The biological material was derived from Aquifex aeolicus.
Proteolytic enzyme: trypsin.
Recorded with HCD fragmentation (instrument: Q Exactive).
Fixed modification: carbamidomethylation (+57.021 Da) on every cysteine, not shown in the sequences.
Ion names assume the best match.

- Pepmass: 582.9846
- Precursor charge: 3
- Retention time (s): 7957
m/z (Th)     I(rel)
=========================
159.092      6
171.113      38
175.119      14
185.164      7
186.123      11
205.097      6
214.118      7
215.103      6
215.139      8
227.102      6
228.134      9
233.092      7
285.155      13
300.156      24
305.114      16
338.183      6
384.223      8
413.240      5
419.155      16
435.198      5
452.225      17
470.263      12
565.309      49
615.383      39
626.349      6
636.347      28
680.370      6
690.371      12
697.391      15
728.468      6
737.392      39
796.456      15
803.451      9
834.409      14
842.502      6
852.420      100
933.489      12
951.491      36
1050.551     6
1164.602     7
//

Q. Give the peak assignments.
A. y_1 +R 175.119, y_2 +Y 338.183, y_3 +N 452.225, y_4 +I 565.309, y_5 +A 636.347, y_6 +T 737.392, y_7 +D 852.420, y_8 +V 951.491, y_9 +V 1050.551, y_10 +N 1164.602, b_2 +AV 171.113, b_3 +E 300.156, b_4 +L 413.240, b_5 +G 470.263, b_7 +IN 697.391, b_8 +V 796.456, y_3-NH3 435.198, y_7-H2O 834.409, internal-NV-CO 186.123, internal-NV 214.118, internal-VD 215.103, internal-IN 228.134, internal-GIN 285.155, internal-GINV 384.223

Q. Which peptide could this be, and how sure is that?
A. AVELGINVVDTAINYR
Assignment confidence: confident

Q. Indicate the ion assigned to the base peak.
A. m/z 852.420 corresponds to y_7, i.e. the last 7 residues (DTAINYR), charge 1+.